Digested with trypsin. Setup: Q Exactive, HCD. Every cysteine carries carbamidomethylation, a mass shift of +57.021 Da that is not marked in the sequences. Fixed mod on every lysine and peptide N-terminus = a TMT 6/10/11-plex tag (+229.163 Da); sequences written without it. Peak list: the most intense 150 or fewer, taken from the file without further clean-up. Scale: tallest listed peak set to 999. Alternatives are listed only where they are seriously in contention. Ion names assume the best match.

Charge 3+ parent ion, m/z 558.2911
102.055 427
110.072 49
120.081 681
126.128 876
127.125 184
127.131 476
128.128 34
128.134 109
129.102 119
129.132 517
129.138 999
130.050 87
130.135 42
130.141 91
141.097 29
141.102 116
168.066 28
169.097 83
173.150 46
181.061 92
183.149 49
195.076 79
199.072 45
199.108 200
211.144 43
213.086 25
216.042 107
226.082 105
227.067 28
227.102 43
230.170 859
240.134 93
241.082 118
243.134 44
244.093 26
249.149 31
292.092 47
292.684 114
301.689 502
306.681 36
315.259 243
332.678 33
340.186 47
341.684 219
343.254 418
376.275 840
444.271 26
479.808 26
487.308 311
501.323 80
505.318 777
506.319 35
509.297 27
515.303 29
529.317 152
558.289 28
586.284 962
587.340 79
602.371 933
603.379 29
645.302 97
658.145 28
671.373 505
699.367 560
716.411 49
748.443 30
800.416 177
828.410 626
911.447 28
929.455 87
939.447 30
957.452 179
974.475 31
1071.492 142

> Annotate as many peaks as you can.
* 102.055 = imm. E
* 126.128 = tag reporter
* 127.125 = tag reporter
* 127.131 = tag reporter
* 128.128 = tag reporter
* 128.134 = tag reporter
* 129.132 = tag reporter
* 129.138 = tag reporter
* 130.135 = tag reporter
* 130.141 = tag reporter
* 199.108 = int PE-CO
* 216.042 = imm. Y(ph)
* 226.082 = int EN-H2O
* 227.102 = int PE
* 230.170 = tag ion
* 243.134 = int LE
* 244.093 = int EN
* 292.684 = y3-H2O++
* 301.689 = y3++
* 315.259 = a1+
* 343.254 = b1+
* 376.275 = y1+
* 487.308 = y2-H2O+
* 505.318 = y2+
* 506.319 = y2+ 13C
* 558.289 = p+++
* 586.284 = b2+
* 602.371 = y3+
* 603.379 = y3+ 13C
* 671.373 = a3+
* 699.367 = b3+
* 716.411 = y4+
* 800.416 = a4+
* 828.410 = b4+
* 929.455 = a5+
* 939.447 = b5-H2O+
* 957.452 = b5+
* 1071.492 = b6+

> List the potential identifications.
IY[Phospho]LEENPEK - 99%

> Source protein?
Rho guanine nucleotide exchange factor 12 (ARHGEF12, Q9NZN5), residues 318 to 326.

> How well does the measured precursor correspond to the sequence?
Calculated m/z: 558.2915; error: -0.7 ppm.

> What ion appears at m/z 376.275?
The peak at m/z 376.275 is assigned to y1+, which represents the last residue (K), charge 1+.